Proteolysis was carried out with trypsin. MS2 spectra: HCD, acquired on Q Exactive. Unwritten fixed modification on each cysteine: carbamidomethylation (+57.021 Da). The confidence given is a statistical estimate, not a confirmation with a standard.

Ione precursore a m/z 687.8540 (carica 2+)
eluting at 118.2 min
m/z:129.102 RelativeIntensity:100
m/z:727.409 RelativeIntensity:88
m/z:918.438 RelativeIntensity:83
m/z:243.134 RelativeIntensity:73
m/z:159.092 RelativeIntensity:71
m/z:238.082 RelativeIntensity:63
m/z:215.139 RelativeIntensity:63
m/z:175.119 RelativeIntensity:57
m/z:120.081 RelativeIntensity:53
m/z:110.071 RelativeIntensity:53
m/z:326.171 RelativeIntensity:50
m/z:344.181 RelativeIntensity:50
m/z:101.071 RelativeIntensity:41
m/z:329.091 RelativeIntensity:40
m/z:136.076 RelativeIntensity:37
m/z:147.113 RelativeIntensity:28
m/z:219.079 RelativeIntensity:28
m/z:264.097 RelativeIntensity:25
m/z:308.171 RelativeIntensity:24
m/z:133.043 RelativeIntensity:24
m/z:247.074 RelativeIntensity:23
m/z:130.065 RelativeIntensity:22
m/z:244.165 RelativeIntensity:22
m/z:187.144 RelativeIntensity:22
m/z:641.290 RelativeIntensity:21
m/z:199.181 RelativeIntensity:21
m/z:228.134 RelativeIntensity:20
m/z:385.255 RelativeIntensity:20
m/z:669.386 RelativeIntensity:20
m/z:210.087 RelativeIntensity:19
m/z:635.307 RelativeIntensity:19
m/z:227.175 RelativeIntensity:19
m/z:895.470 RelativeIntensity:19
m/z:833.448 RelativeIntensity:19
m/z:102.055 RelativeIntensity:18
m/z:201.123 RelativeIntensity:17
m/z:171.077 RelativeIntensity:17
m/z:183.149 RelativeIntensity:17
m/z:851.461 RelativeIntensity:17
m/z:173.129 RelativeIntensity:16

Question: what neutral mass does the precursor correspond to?
Taking the proton mass 1.00728 off the m/z and then multiplying by 2 gives 1373.693 Da.

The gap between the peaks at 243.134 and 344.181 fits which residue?
Difference 101.047, in line with threonine (T) (residue mass 101.048).

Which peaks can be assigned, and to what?
immonium E (102.055), y1-H2O (129.102), y1 (147.113), immonium W (159.092), a2 (215.139), b2 (243.134), b3-H2O (326.171), b3 (344.181), y5 (635.307), internal PWLED (641.290), y7 (918.438)

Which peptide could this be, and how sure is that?
LETLPWLEDMK [99%]

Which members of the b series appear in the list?
b2 and b3.

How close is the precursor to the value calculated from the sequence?
Calc. m/z 687.8523, error +2.4 ppm.